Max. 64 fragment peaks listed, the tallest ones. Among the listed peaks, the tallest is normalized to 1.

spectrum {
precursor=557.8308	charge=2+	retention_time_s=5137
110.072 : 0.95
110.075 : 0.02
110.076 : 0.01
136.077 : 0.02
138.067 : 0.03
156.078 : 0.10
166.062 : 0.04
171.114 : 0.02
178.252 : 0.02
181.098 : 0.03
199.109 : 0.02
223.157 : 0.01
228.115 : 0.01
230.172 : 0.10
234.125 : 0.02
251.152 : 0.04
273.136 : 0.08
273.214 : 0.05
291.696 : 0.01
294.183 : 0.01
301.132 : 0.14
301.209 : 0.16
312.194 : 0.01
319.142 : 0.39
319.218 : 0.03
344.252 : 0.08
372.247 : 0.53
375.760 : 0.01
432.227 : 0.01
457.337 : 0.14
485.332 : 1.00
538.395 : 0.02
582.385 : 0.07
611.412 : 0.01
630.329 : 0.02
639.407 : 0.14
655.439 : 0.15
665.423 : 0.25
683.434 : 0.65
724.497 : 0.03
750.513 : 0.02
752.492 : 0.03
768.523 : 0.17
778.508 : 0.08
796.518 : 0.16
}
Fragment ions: 319.142 = y2 +HY; 432.227 = y3 +I; 630.329 = y5 +PT; 301.209 = b1 +[+229.1629]-A; 372.247 = b2 +A; 485.332 = b3 +L; 582.385 = b4 +P; 683.434 = b5 +T; 796.518 = b6 +I; 301.132 = y2-H2O; 665.423 = b5-H2O; 778.508 = b6-H2O; 273.214 = a1; 344.252 = a2; 457.337 = a3; 655.439 = a5; 768.523 = a6; 171.114 = PT-CO internal; 181.098 = PT-H2O internal; 199.109 = PT internal; 223.157 = IH-CO internal; 251.152 = IH internal; 294.183 = LPT-H2O internal; 312.194 = LPT internal; 110.072 = immonium H; 136.077 = immonium Y; 230.172 = intact tag
Likeliest peptide: [+229.1629]-AALPTIHY
Reliability: secure, 98%
PTMs: a TMT 6/10/11-plex tag on the N-terminus
Chemical formula: C50[13C]4H84N11[15N]O13
Theoretical neutral mass: 1113.6385 Da
Precursor error: +7.6 ppm
Share of listed intensity explained: 89%
Backbone bonds with an ion: 6 of 7
Termini: one end was not made by the enzyme
Residues whose order the peaks leave open: H7-Y8

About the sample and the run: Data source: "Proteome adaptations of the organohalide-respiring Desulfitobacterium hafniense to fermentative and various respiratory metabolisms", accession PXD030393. Organism(s): Desulfitobacterium hafniense DCB-2. The sample: strain: DCB-2; material: cells; extract: OFF-Gel peptide fraction; fraction: 10. The digest was prepared with trypsin. Spectra were recorded on Orbitrap Fusion Lumos using HCD fragmentation.